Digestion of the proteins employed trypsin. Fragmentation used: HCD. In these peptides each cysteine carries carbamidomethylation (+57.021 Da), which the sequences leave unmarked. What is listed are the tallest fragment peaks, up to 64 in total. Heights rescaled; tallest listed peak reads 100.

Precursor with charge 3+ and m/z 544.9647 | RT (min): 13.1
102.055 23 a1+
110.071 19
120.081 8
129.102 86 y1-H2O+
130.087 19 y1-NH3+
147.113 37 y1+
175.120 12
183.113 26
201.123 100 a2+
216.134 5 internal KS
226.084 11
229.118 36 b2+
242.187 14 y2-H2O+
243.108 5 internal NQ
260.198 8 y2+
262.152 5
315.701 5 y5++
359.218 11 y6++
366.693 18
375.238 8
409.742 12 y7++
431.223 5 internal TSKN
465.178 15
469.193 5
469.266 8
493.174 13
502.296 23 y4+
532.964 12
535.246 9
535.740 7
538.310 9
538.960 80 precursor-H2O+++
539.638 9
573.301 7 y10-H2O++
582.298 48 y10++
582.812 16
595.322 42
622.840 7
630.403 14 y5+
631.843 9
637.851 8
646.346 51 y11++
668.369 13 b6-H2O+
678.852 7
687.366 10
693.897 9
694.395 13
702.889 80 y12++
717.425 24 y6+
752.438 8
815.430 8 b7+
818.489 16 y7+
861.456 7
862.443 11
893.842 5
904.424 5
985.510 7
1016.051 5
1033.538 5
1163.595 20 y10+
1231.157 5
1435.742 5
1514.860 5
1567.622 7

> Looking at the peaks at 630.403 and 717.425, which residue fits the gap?
The distance between the peaks is 87.022, which fits the residue mass of serine (S), 87.032.

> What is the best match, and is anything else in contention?
EVLKSEETSKNQIK
Estimated probability: 99%